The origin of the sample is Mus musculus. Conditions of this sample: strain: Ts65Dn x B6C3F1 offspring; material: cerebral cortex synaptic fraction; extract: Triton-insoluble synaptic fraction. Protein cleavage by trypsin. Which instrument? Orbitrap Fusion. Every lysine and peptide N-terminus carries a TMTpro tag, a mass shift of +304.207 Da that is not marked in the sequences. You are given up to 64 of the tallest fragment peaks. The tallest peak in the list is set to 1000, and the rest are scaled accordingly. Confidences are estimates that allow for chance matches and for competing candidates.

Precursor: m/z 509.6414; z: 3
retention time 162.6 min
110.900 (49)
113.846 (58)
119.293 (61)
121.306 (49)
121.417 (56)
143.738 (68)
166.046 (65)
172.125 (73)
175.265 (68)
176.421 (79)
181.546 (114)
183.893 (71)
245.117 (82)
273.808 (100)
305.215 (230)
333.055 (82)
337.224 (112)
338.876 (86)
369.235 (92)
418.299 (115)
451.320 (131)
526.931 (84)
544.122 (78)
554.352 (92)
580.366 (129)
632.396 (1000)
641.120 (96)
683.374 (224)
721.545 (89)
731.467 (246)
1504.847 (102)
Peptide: LVDVICEK (secure, 99%)
Mods: only the fixed ones
Chemical formula: C56[13C]14H121N11[15N]4O19S
Backbone bonds with an ion: 6 of 7
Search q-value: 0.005
Neutral mass: 1525.902 Da
Order taken from the database: V2-D3
Annotated peaks: 305.215 whole tag, 418.299 b1, 451.320 y1, 580.366 y2, 632.396 b3, 683.374 y3, 731.467 b4